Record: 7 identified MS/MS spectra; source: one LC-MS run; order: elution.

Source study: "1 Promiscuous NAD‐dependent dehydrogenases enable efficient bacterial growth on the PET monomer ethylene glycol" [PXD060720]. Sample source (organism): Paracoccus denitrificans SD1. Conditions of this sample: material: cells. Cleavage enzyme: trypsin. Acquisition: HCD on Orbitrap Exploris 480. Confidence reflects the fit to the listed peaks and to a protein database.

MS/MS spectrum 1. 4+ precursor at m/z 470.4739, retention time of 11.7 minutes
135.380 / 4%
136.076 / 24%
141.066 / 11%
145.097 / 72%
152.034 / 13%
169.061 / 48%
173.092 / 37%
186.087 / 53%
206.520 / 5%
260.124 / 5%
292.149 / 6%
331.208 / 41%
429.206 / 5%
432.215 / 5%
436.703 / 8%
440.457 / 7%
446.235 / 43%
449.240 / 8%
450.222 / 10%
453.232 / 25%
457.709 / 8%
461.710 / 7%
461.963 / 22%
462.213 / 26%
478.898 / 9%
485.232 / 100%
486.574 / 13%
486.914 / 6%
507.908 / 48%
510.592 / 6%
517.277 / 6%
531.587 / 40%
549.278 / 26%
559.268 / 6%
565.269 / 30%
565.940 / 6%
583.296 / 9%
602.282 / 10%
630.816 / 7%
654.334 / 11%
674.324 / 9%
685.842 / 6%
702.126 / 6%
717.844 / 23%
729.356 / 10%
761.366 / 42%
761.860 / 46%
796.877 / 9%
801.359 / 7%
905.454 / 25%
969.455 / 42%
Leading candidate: GQTASSSYKPAM[+15.9949]AHN[+0.9840]GVR
P(correct): 98%
Other candidates: none
Mods: oxidation on M12 and deamidation on N15; Molecular formula: C77H123N25O28S; Monoisotopic mass: 1877.8690 Da; Mass error: -1.3 ppm; Neutral mass: 1877.866 Da; Order not fixed by the main ion series: G1-Q2, G16-R18
Marked peaks: 136.076 immonium Y, 145.097 int TA-28, 169.061 b2-17, 173.092 int TA, 186.087 b2, 260.124 int TAS, 292.149 y5^2, 331.208 y3, 429.206 y4-17, 436.703 y8^2, 446.235 y4, 453.232 y9-64^2, 478.898 y13^3, 485.232 y9^2, 507.908 y14^3, 517.277 y10-64^2, 531.587 y15^3, 549.278 y10^2, 565.269 y16^3, 583.296 y5, 630.816 y11^2, 654.334 y6, 674.324 y12^2, 685.842 y13-64^2, 717.844 y13^2, 729.356 y14-64^2, 761.366 y14^2, 761.860 y14^2+i, 796.877 y15^2, 801.359 y7, 905.454 y9-64, 969.455 y9

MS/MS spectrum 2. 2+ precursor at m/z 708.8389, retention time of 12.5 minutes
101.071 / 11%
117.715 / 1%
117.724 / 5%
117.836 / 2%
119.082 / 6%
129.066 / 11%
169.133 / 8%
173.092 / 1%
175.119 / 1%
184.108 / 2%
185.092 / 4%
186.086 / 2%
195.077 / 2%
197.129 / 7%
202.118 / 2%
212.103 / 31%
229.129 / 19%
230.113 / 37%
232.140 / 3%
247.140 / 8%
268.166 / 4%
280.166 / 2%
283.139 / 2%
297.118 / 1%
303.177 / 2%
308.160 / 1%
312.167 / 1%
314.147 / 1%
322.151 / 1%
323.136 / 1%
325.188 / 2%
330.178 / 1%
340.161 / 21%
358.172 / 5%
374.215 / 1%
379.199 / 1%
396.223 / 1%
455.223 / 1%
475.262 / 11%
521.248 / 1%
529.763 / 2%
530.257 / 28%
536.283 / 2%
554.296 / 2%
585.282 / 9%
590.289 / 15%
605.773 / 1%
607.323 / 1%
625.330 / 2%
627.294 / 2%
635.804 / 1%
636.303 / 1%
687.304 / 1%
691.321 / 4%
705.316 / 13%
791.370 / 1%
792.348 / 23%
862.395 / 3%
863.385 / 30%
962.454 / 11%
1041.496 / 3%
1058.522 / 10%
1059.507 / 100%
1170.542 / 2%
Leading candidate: GATQPVASN[+0.9840]DTAAGR
P(correct): 99%
Other candidates: none
Mods: deamidation on N9; Molecular formula: C56H93N19O24; Monoisotopic mass: 1415.6641 Da; Mass error: -0.6 ppm; Neutral mass: 1415.663 Da; Order not fixed by the main ion series: G1-A2
Marked peaks: 101.071 a2, 129.066 b2, 169.133 int PV-28, 173.092 int AT, 175.119 y1, 197.129 int PV, 202.118 a3, 212.103 b3-18, 230.113 b3, 232.140 y2, 268.166 int PVA, 303.177 y3, 325.188 int QPV, 330.178 a4, 340.161 b4-18, 358.172 b4, 374.215 y4, 396.223 int QPVA, 455.223 b5, 475.262 y5, 521.248 y11-18^2, 530.257 y11^2, 536.283 b6-18, 554.296 b6, 585.282 y12-18^2, 590.289 y6, 607.323 b7-18, 625.330 b7, 635.804 y13-18^2, 636.303 y13-17^2, 687.304 y7-18, 705.316 y7, 792.348 y8, 863.385 y9, 962.454 y10, 1041.496 y11-18, 1059.507 y11, 1170.542 y12-17

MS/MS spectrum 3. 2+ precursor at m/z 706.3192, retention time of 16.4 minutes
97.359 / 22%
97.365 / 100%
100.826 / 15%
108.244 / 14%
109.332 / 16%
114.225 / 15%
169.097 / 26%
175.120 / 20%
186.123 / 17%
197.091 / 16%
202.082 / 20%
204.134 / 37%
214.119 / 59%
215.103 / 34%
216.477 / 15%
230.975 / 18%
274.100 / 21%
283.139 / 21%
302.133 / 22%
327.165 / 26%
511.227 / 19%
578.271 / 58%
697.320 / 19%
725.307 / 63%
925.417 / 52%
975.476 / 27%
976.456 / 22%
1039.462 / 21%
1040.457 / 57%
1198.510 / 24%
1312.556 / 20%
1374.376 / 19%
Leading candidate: VNSAN[+0.9840]SLM[+15.9949]SDTAGK
P(correct): 95%
Other candidates: none
Mods: deamidation on N5 and oxidation on M8; Molecular formula: C55H94N16O25S; Monoisotopic mass: 1410.6297 Da; Mass error: -4.1 ppm; Neutral mass: 1410.624 Da; Order not fixed by the main ion series: S3-A4, S6-L7, S9-A12, G13-K14
Marked peaks: 186.123 a2, 197.091 b2-17, 202.082 int NS, 204.134 y2, 214.119 b2, 274.100 int SAN[+0.9840], 283.139 b3-18, 578.271 y6, 697.320 p-18^2, 725.307 y7, 925.417 y9, 1040.457 y10, 1198.510 y12, 1312.556 y13

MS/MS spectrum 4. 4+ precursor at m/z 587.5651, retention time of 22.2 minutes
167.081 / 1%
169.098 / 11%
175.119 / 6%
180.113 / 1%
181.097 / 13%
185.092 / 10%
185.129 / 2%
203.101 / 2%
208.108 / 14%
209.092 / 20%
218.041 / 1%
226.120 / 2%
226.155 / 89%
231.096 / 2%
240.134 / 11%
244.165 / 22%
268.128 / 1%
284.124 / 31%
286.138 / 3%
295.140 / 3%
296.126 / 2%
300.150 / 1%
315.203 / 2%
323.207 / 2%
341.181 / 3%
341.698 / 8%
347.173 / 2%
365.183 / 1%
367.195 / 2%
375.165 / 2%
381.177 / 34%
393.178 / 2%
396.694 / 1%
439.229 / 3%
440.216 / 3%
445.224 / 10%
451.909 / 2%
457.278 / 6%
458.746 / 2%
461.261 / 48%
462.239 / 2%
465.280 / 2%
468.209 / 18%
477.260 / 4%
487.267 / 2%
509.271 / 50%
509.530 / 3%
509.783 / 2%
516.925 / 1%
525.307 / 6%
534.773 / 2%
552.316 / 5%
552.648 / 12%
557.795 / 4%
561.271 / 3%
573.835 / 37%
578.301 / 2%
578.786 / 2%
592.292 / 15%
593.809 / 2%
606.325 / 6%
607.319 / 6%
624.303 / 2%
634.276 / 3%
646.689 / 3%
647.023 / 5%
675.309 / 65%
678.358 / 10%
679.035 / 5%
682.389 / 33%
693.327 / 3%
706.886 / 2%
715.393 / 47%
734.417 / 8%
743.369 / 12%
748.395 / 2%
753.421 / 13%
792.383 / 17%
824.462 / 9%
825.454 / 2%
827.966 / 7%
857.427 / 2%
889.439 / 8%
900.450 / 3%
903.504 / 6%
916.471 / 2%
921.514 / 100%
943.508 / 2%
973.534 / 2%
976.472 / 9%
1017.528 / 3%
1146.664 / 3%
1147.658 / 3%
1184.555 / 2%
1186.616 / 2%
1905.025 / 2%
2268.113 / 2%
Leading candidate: QPSPPADPKPADPKPAAPQAAAPK
P(correct): 99%
Other candidates: none
Mods: none; Molecular formula: C105H167N29O32; Monoisotopic mass: 2346.2332 Da; Mass error: -0.8 ppm; Neutral mass: 2346.231 Da; Order not fixed by the main ion series: Q1-P2, P5-D7, P8-K9, P10-D12, P18-Q19, P23-K24
Marked peaks: 167.081 int PS-18, 169.098 int PA, 185.092 int PS, 208.108 b2-18, 209.092 b2-17, 226.120 b2, 226.155 y2-18, 240.134 int PAA, 244.165 y2, 284.124 int PAD, 295.140 b3-18, 296.126 b3-17, 315.203 y3, 323.207 int PKP, 341.181 int DPK, 341.698 y7^2, 381.177 int PPAD, 393.178 b4-17, 439.229 int PQAAA, 457.278 y5, 461.261 y10^2, 465.280 int PKPAA, 477.260 y15^3, 509.271 int PADPK, 509.530 y21^4, 509.783 y21^4+i, 525.307 y11^2, 534.773 b11-18^2, 552.316 y17^3, 561.271 b6-17, 573.835 y12^2, 592.292 b12-18^2, 606.325 int PPADPK, 646.689 y20^3, 647.023 y20^3+i, 675.309 b7-18, 678.358 b21^3, 679.035 y21^3, 682.389 y7, 693.327 b7, 706.886 y15-17^2, 715.393 y15^2, 753.421 y8, 824.462 y9, 827.966 y17^2, 900.450 b9-18, 921.514 y10, 1146.664 y12, 1147.658 y12+i, 1184.555 b12-17

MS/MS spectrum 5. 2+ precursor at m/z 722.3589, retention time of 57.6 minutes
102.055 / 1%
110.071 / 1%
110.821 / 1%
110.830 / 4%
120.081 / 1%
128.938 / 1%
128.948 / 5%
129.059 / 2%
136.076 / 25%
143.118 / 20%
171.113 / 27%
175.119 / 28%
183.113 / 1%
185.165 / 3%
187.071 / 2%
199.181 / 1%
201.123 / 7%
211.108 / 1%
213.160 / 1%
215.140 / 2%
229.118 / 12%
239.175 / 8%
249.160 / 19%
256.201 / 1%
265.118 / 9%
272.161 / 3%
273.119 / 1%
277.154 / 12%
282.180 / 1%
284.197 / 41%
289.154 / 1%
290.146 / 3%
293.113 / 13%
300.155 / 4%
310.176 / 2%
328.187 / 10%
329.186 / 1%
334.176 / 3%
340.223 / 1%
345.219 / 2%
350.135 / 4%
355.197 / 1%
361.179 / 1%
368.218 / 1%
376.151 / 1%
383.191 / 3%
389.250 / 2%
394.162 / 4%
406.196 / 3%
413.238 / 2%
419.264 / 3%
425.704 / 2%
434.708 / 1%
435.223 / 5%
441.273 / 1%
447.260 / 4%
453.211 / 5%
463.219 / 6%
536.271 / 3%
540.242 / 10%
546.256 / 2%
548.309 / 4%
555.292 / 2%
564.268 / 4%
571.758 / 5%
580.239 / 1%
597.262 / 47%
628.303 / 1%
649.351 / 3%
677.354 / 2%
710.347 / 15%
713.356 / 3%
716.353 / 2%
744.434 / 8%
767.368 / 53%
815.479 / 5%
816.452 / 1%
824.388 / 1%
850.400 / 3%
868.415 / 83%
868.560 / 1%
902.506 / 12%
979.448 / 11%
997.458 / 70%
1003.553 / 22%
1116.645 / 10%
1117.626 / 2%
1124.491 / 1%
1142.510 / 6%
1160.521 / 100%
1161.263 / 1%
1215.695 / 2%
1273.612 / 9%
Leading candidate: GLIYETGLGSYDR
P(correct): 99%
Other candidates: none
Mods: none; Molecular formula: C64H98N16O22; Monoisotopic mass: 1442.7042 Da; Mass error: -0.6 ppm; Neutral mass: 1442.703 Da; Order not fixed by the main ion series: G1-L2
Marked peaks: 102.055 immonium E, 136.076 immonium Y, 143.118 a2, 171.113 b2, 175.119 y1, 249.160 int IY-28, 256.201 a3, 265.118 int YE-28, 272.161 int TGL, 273.119 y2-17, 277.154 int IY, 284.197 b3, 290.146 y2, 293.113 int YE, 376.151 int YET-18, 394.162 int YET, 406.196 int IYE, 419.264 a4, 425.704 y8-18^2, 434.708 y8^2, 447.260 b4, 453.211 y3, 540.242 y4, 571.758 y10-18^2, 580.239 y5-17, 597.262 y5, 628.303 y11-18^2, 649.351 a6, 677.354 b6, 710.347 y6, 713.356 p-18^2, 767.368 y7, 850.400 y8-18, 868.415 y8, 979.448 y9-18, 997.458 y9, 1142.510 y10-18, 1160.521 y10, 1273.612 y11

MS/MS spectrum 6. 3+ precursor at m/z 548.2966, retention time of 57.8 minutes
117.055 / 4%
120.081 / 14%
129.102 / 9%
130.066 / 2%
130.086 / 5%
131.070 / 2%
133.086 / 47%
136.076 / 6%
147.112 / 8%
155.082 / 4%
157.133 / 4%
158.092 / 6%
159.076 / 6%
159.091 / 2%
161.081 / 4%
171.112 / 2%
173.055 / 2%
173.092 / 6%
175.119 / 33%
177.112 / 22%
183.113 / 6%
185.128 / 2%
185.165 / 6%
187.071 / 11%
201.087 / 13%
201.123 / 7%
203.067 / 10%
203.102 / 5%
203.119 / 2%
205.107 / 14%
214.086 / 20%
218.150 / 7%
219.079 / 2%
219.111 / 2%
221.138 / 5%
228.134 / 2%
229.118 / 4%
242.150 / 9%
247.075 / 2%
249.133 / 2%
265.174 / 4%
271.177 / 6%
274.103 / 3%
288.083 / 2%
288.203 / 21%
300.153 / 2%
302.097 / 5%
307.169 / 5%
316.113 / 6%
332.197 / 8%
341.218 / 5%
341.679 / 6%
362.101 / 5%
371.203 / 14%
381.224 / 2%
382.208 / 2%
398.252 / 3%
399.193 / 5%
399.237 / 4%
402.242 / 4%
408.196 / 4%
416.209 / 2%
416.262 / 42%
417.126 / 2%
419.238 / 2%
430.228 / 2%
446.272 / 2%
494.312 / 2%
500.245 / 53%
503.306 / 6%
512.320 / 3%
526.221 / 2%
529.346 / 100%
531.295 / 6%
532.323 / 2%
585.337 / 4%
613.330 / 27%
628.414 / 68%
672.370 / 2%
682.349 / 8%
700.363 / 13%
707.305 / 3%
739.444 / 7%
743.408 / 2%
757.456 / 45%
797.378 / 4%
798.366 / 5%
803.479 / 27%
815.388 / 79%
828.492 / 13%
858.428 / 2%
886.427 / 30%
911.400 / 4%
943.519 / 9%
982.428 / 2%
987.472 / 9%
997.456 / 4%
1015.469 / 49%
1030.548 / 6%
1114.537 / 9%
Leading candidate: RVN[+0.9840]ELSDAEVLQIR
P(correct): 90%
Other candidates: none
Mods: deamidation on N3; Molecular formula: C69H119N21O25; Monoisotopic mass: 1641.8686 Da; Mass error: -0.4 ppm; Neutral mass: 1641.868 Da; Order not fixed by the main ion series: R1-N3
Marked peaks: 120.081 b2-17^2, 158.092 y1-17, 159.076 int DA-28, 173.092 int AE-28, 175.119 y1, 183.113 int LS-18, 187.071 int DA, 201.087 int AE, 201.123 int LS, 203.067 int SD, 229.118 int EV, 242.150 int LQ, 265.174 y4^2, 271.177 y2-17, 274.103 int SDA, 288.203 y2, 300.153 int AEV, 307.169 b5^2, 316.113 int DAE, 341.218 int VLQ, 341.679 b6-18^2, 371.203 b3, 398.252 y3-18, 399.193 b7-18^2, 399.237 y3-17, 408.196 b7^2, 416.262 y3, 500.245 b4, 512.320 y4-17, 529.346 y4, 585.337 a5, 613.330 b5, 628.414 y5, 672.370 a6, 682.349 b6-18, 700.363 b6, 739.444 y6-18, 757.456 y6, 797.378 b7-18, 798.366 b7-17, 815.388 b7, 828.492 y7, 858.428 a8, 886.427 b8, 943.519 y8, 987.472 a9, 997.456 b9-18, 1015.469 b9, 1030.548 y9, 1114.537 b10

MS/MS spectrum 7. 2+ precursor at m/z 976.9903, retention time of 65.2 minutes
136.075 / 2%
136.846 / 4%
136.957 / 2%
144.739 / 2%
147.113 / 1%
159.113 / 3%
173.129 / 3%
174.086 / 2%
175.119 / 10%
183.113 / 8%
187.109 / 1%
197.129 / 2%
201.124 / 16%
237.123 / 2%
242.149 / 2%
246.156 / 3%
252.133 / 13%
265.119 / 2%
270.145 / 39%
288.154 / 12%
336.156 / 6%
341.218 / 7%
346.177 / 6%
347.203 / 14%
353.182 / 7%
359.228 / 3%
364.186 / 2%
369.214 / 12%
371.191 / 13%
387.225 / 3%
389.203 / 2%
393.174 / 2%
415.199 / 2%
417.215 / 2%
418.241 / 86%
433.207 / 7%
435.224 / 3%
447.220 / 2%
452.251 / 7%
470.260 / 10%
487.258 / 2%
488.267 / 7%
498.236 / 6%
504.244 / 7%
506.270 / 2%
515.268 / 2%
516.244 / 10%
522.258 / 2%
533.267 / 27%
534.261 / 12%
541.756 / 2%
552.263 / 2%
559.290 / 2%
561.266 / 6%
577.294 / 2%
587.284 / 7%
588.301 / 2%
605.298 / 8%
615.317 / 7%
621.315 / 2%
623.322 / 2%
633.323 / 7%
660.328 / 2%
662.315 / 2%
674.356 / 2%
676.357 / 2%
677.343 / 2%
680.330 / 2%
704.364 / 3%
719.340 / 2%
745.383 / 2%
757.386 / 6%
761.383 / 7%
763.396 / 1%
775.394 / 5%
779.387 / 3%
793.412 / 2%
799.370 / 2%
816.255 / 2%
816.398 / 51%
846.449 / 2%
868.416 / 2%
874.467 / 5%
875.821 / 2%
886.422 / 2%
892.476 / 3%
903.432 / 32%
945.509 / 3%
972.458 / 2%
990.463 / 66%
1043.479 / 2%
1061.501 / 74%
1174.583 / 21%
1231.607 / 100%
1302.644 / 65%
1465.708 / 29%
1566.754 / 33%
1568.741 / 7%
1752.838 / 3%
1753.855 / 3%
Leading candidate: VTSVTYAGLASSPWN[+0.9840]ATAR
P(correct): 99%
Other candidates: none
Mods: deamidation on N15; Molecular formula: C86H133N23O29; Monoisotopic mass: 1951.9640 Da; Mass error: +1.1 ppm; Neutral mass: 1951.966 Da; Order not fixed by the main ion series: V1-T2
Marked peaks: 136.075 immonium Y, 159.113 int SV-28, 173.129 a2, 175.119 y1, 183.113 b2-18, 187.109 int SV, 201.124 b2, 237.123 int TY-28, 242.149 int AGL, 246.156 y2, 265.119 int TY, 270.145 b3-18, 288.154 b3, 336.156 int TYA, 346.177 int VTY-18, 347.203 y3, 359.228 a4, 364.186 int VTY, 369.214 b4-18, 387.225 b4, 389.203 int TSVT, 393.174 int TYAG, 418.241 y4, 435.224 int VTYA, 470.260 b5-18, 488.267 b5, 516.244 y5-17, 533.267 y5, 633.323 b6-18, 704.364 b7-18, 719.340 y6, 761.383 b8-18, 779.387 b8, 799.370 y7-17, 816.398 y7, 868.416 y17-17^2, 874.467 b9-18, 892.476 b9, 903.432 y8, 945.509 b10-18, 972.458 y9-18, 990.463 y9, 1061.501 y10, 1174.583 y11, 1231.607 y12, 1302.644 y13, 1465.708 y14, 1566.754 y15, 1752.838 y17, 1753.855 y17+i